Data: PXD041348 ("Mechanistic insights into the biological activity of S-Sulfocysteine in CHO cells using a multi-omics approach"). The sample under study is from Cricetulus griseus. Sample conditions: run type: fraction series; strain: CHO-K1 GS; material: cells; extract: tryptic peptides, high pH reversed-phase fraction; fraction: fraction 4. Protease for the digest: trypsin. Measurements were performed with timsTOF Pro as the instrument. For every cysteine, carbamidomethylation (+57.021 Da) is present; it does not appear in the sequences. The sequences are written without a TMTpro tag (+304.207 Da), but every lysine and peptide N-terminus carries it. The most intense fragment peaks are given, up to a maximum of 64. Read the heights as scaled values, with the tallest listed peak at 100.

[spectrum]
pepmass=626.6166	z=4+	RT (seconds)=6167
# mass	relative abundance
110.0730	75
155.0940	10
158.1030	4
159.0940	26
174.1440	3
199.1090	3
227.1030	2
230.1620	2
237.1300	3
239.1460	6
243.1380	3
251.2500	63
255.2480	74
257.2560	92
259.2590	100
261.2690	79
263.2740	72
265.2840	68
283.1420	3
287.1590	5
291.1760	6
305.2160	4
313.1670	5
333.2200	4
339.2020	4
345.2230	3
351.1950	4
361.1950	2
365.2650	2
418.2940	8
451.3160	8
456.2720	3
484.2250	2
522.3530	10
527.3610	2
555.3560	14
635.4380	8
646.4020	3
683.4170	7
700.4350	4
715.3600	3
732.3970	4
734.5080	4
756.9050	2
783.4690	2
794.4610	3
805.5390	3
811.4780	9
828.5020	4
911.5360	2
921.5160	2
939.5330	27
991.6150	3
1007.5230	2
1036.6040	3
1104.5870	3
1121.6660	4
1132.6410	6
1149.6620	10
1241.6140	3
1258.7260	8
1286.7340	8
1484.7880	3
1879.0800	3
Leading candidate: LHQQQPLHPEWAVLAK (99%)
Modified residues: only the fixed ones
Mass error: +0.7 ppm
Share of listed intensity explained: 28%
Bond coverage: 14 of 15
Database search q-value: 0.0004
Cleavage: one end was not made by the enzyme
Residues whose order the peaks leave open: P9-E10
Fragment matches:
451.3160,y1
522.3530,y2
635.4380,y3
734.5080,y4
805.5390,y5
991.6150,y6
418.2940,b1
555.3560,b2
683.4170,b3
811.4780,b4
939.5330,b5
1036.6040,b6
1149.6620,b7
1286.7340,b8
756.9050,b10++
794.4610,b4-NH3
921.5160,b5-H2O
1132.6410,b7-NH3
527.3610,a2
911.5360,a5
1121.6660,a7
1258.7260,a8
339.2020,QPL internal
110.0730,immonium H
159.0940,immonium W